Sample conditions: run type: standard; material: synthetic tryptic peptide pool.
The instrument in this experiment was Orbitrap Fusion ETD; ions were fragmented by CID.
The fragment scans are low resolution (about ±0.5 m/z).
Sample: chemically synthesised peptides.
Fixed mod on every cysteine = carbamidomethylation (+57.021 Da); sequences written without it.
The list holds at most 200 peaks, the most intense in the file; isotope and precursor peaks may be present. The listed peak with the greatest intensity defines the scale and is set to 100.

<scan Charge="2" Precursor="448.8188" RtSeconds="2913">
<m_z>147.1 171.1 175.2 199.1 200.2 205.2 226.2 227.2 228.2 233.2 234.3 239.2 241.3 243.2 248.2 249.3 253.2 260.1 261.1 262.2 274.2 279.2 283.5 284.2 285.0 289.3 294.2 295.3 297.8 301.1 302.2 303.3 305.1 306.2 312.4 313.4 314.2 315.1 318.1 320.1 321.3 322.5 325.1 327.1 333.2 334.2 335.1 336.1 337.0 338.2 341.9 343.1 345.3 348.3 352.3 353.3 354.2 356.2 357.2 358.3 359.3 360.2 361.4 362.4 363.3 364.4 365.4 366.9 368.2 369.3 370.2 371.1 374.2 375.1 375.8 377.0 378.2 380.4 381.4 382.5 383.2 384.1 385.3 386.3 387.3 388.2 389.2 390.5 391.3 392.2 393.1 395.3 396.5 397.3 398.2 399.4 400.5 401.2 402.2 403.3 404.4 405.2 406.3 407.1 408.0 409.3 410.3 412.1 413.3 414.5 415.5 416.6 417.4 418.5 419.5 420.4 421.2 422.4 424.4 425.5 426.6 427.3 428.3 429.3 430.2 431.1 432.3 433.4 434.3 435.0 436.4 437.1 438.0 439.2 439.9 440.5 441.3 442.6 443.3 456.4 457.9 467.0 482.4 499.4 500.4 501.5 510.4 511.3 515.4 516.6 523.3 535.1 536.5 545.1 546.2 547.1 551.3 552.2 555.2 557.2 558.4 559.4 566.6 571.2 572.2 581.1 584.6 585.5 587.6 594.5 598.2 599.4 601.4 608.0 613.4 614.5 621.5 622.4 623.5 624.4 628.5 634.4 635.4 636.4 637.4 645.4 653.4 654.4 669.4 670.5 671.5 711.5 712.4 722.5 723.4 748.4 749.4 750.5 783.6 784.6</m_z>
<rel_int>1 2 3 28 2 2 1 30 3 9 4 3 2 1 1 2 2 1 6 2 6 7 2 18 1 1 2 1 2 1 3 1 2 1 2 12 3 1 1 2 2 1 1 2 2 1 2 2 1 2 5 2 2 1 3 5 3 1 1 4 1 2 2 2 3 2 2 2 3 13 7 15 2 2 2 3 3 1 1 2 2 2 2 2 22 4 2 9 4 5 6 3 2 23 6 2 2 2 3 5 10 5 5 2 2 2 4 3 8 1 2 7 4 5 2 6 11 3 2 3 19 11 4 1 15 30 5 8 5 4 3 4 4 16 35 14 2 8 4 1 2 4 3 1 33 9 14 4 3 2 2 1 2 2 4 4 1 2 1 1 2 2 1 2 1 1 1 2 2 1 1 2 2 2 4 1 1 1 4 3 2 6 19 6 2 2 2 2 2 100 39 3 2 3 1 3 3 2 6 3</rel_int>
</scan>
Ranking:
1. ILGLIIVR [high]
PTMs: none | Formula: C43H81N11O9 | Theoretical neutral mass: 895.6219 Da | Precursor error: +1.3 ppm | Intensity explained: 40% | Bonds covered: 7 of 7 | Neutral mass: 895.623 Da
Peak assignments: 175.2 (y1) | 274.2 (y2) | 387.3 (y3) | 500.4 (y4) | 670.5 (y6) | 783.6 (y7) | 227.2 (b2) | 284.2 (b3) | 397.3 (b4) | 510.4 (b5) | 623.5 (b6) | 722.5 (b7) | 199.1 (a2) | 369.3 (y3-18 or a4) | 439.9 (parent-18^2) | 388.2 (y3+i) | 398.2 (b4+i) | 501.5 (y4+i) | 511.3 (b5+i) | 671.5 (y6+i) | 723.4 (b7+i) | 784.6 (y7+i)